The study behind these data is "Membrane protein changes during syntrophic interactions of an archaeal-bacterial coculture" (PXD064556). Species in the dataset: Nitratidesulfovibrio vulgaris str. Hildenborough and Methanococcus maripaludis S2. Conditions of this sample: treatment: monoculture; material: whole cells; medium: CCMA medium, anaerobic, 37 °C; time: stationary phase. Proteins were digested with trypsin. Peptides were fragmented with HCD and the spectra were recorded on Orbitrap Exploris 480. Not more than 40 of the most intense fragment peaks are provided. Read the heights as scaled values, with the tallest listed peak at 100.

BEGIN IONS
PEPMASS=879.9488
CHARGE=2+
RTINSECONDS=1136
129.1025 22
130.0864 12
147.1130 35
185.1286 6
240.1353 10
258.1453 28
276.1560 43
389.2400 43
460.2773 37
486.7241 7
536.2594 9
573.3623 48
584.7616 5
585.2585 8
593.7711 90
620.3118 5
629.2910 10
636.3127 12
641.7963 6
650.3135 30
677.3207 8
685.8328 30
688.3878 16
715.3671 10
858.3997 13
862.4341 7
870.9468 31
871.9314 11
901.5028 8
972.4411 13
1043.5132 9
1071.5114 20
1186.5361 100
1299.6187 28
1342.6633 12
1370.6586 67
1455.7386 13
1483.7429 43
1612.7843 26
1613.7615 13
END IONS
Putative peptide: ISERENENVDLALEK
Assignment confidence: 0.99
Modified residues: none
Calculated monoisotopic mass: 1757.8796 Da
Explained intensity: 93%
Backbone bonds with an ion: 9 of 14
Protein: Cytidylate kinase (cmk, Q6LZK1)
Protein positions: 111-125
Species: Methanococcus maripaludis
Order taken from the database: I1-E3, R4-E7
Ions assigned: 129.1025 (y1-H2O); 130.0864 (y1-NH3); 147.1130 (y1); 185.1286 (internal LA); 258.1453 (y2-H2O); 276.1560 (y2); 389.2400 (y3); 460.2773 (y4); 486.7241 (b8(2+)); 536.2594 (b9(2+)); 573.3623 (y5); 584.7616 (b10-H2O(2+)); 585.2585 (b10-NH3(2+)); 593.7711 (b10(2+)); 641.7963 (b11-NH3(2+)); 650.3135 (b11(2+)); 677.3207 (b12-NH3(2+)); 685.8328 (b12(2+)); 688.3878 (y6); 715.3671 (y12(2+)); 858.3997 (b7); 870.9468 (precursor-H2O(2+)); 901.5028 (y8); 972.4411 (b8); 1043.5132 (a9); 1071.5114 (b9); 1186.5361 (b10); 1299.6187 (b11); 1342.6633 (a12); 1370.6586 (b12); 1455.7386 (a13); 1483.7429 (b13); 1612.7843 (b14)